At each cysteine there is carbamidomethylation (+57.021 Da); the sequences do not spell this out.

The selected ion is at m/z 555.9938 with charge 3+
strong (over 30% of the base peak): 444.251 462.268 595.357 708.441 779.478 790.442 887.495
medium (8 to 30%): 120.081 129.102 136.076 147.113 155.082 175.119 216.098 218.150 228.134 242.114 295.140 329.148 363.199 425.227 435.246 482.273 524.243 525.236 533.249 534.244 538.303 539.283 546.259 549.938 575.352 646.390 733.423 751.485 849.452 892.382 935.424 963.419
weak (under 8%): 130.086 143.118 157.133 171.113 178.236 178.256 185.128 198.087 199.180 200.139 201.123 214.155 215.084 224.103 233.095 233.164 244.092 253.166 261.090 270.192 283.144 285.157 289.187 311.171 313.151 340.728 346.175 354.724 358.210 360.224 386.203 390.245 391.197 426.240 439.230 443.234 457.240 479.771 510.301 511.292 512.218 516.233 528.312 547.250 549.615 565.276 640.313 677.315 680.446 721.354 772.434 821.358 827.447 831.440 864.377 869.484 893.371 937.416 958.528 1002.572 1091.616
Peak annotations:
y1	175.119
y3	363.199
y4	462.268
y5	575.352
y6	646.390
y7	733.423
y8	790.442
y9	887.495
y9(2+)	444.251
y10	958.528
y10(2+)	479.771
b2	270.192
b4	482.273
b5	595.357
b6	708.441
b6(2+)	354.724
b7	779.478
b7(2+)	390.245
b11	1091.616
y3-NH3	346.175
y7-H2O(2+)	358.210
y8-H2O	772.434
y9-H2O	869.484
y9-H2O(2+)	435.246
b2-NH3	253.166
b10-H2O	1002.572
a6	680.446
a7	751.485
int. PG	155.082
int. LA-CO	157.133
int. LA	185.128
int. GSA-H2O	198.087
int. GSA	216.098
int. PGS-H2O	224.103
int. PGS	242.114
int. APGS	313.151
Proposed peptide: LRPDLLAPGSALVSTR
Confidence in the match: 0.99
Lower-ranked matches: -
Mods: none | Share of listed intensity explained: 56% | Bond coverage: 12 of 15 | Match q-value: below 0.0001 | Measured neutral mass: 1664.960 Da | Order taken from the database: L1-R2, P3-D4, S14-T15

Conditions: The analysed material came from Moorella thermoacetica ATCC 39073. Sample conditions: strain: ATCC 39073. The enzyme used for digestion was trypsin. Measured on Orbitrap Fusion Lumos (HCD).